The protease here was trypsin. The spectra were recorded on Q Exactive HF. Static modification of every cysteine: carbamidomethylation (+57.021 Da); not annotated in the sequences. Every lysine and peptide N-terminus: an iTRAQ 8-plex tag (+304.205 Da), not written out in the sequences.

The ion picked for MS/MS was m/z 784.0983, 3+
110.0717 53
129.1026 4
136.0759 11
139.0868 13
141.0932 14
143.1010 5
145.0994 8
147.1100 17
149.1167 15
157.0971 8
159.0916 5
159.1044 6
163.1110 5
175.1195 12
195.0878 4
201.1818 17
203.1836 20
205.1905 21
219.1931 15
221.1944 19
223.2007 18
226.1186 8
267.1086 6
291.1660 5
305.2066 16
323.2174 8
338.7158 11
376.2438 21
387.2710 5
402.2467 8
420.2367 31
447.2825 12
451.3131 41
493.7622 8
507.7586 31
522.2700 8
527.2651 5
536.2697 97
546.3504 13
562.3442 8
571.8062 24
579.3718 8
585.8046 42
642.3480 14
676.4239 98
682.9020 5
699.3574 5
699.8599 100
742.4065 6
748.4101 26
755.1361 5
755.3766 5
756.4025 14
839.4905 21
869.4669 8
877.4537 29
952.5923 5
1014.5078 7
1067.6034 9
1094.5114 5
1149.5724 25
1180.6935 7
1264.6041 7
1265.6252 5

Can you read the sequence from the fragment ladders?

The precursor's neutral mass is 2349.273 Da, given m/z 784.0983 and charge 3+.

Reading the y ions from the C-terminus, with water plus a proton (19.018) as the start:
y1 451.3131: +432.2953 = K(+304.21)
y2 579.3718: +128.0587 = Q
y3 676.4239: +97.0521 = P
y4 839.4905: +163.0666 = Y
y6 1067.6034: +228.1129 = possibly D + L/I, or E + V, or M + P (order not shown)
y7 1180.6935: +113.0901 = L/I
Spacing between the final y ion and MH+: 1169.59 = an unresolved gap

b ladder as read from the N-terminus, with a proton (1.007) as the base:
b1 376.2438: +375.2365 = A with the terminal +304.21
b2 447.2825: +71.0387 = A
b3 546.3504: +99.0679 = V
b5 748.4101: +202.0597 = possibly A + M, or D + S (order not shown)
b6 877.4537: +129.0436 = E
b7 1014.5078: +137.0541 = H

The complement of y 1180.6935 lies 156.09 from b 1014.5078: possibly R, or G + V (order not shown)

These steps get as far as AAV[202.0597 Da]EH[156.09 Da]L[228.1129 Da]YPQK, leaving the gaps open. L = Leu or Ile.

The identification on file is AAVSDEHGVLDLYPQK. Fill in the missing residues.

SD accounts for the 202.0597 gap (calc. 202.059).
GV accounts for the 156.09 gap (calc. 156.090).
DL accounts for the 228.1129 gap (calc. 228.111).
Calculated mass 2349.279 Da; observed 2349.273 Da.

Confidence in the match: high, 99%
Labelled peaks:
110.07 imm. H
129.10 int(GV-CO)
136.08 imm. Y
157.10 int(GV)
195.09 int(HG)
226.12 int(PQ)
267.11 int(EH)
338.72 y3^2
376.24 b1
447.28 b2
451.31 y1
507.76 b7^2
527.27 b8-H2O^2
536.27 b8^2
546.35 b3
562.34 y2-NH3
579.37 y2
585.80 b9^2
642.35 b10^2
676.42 y3
699.86 b11^2
748.41 b5
756.40 b12^2
839.49 y4
877.45 b6
1014.51 b7
1067.60 y6
1180.69 y7